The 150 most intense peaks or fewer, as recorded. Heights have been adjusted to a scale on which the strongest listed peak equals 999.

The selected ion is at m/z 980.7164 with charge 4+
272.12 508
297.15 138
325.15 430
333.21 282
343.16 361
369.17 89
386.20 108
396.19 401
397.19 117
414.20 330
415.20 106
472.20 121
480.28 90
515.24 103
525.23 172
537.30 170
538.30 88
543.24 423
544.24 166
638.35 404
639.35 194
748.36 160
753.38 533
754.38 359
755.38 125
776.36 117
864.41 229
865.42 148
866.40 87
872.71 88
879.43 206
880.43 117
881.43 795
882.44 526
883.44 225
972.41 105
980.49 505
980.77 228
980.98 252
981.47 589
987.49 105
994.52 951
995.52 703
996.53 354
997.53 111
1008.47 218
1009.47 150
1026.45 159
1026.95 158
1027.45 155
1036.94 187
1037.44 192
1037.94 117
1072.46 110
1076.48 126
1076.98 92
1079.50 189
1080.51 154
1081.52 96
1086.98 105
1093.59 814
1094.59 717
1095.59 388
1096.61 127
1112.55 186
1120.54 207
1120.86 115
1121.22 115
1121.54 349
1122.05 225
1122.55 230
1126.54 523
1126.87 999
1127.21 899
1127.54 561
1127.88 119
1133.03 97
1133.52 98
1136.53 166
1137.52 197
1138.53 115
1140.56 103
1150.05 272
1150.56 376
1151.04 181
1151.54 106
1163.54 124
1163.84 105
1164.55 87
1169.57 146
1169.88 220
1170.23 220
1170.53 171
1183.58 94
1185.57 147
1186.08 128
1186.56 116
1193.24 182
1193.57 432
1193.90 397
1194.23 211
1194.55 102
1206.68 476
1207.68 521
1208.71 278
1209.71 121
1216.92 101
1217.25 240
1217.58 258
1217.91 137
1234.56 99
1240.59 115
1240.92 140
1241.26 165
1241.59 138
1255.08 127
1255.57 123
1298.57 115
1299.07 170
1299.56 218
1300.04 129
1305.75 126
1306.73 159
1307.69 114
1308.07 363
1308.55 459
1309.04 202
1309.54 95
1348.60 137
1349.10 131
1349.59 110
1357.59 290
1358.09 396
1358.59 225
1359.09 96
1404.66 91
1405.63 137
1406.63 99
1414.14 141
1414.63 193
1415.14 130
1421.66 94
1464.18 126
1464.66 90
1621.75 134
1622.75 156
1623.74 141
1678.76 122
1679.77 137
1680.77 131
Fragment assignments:
272.12  b3
325.15  b4-18
333.21  y3
343.16  b4
369.17  internal-AAEP
386.20  a5
396.19  b5-18
397.19  b5-18 13C
414.20  b5
415.20  b5 13C
480.28  y4
515.24  a6
525.23  b6-18
537.30  y5
538.30  y5 13C
543.24  b6
544.24  b6 13C
638.35  y6
639.35  y6 13C
753.38  y7
754.38  y7 13C
755.38  y7 13C2
864.41  y8-17
865.42  y8-17 13C
881.43  y8
882.44  y8 13C
883.44  y8 13C2
994.52  y9
995.52  y9 13C
996.53  y9 13C2
997.53  y9 13C3
1093.59  y10
1094.59  y10 13C
1095.59  y10 13C2
1112.55  y21-18^2
1121.54  y21^2
1126.54  y32^3
1126.87  y32^3 13C
1127.21  y32^3 13C2
1127.54  y32^3 13C3
1136.53  b11
1150.05  y22^2
1150.56  y22^2 13C
1169.57  y33^3
1185.57  y23^2
1186.08  y23^2 13C
1193.24  y34^3
1193.57  y34^3 13C
1193.90  y34^3 13C2
1194.23  y34^3 13C3
1206.68  y11
1207.68  y11 13C
1216.92  y35^3
1217.25  y35^3 13C
1217.58  y35^3 13C2
1217.91  y35^3 13C3
1240.59  y36^3
1240.92  y36^3 13C
1241.26  y36^3 13C2
1241.59  y36^3 13C3
1305.75  y12
1308.07  b26^2
1357.59  b27^2
1358.09  b27^2 13C
1358.59  b27^2 13C2
1359.09  b27^2 13C3
1404.66  b14-17
1414.14  b28^2
1414.63  b28^2 13C
1415.14  b28^2 13C2
1421.66  b14
1621.75  b16
1622.75  b16 13C
1623.74  b16 13C2
1678.76  b17
1679.77  b17 13C
1680.77  b17 13C2
Best hit: EAAAAEPPRENGLDEAGPGDETTGQEVIVIQDTGFSVK, carrying a sodium ion in place of a proton (+21.982 Da) at an undetermined site
Match confidence: 0.90
Taxon: Homo sapiens
Observed mass: 3918.836 Da

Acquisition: Species listed for the study: Homo sapiens and Mus musculus. Protease: trypsin. The instrument in this experiment was Q Exactive.